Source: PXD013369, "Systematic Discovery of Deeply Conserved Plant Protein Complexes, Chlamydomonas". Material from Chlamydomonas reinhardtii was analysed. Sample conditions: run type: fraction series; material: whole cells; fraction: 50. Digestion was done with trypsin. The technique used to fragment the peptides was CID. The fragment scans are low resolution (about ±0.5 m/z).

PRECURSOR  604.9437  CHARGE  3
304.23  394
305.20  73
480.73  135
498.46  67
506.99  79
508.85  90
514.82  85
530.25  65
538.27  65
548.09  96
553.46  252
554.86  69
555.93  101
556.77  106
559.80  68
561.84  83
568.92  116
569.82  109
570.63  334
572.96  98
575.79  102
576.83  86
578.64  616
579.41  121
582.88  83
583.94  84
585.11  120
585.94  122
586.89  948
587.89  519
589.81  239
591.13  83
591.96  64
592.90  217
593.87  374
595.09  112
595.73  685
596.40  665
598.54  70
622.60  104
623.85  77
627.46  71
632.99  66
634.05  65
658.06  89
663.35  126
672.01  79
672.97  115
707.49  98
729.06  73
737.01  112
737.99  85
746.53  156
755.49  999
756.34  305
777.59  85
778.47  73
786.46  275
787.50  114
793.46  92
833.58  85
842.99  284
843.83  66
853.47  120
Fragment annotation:
304.23 → y2 +ER
548.09 → y4 +ED
663.35 → y5 +D
480.73 → y7++ +C(+57.02)H
593.87 → y9++ +PE
672.97 → y11++ +GT
786.46 → y13++ +NL
842.99 → y14++ +L
627.46 → b6
853.47 → b8 +PE
575.79 → b10++ +C(+57.02)H
755.49 → b13++ +DED
530.25 → y4-H2O
Call: KLNLGTPEC(+57.02)HDEDER (confidence 99%)
Modified residues: carbamidomethylation on C9; Molecular formula: C73H117N23O29S; Monoisotopic mass: 1811.8108 Da; Precursor error: -0.9 ppm; Share of listed intensity explained: 27%; Cleavages seen: 8 of 14; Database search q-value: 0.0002; Organism: Chlamydomonas reinhardtii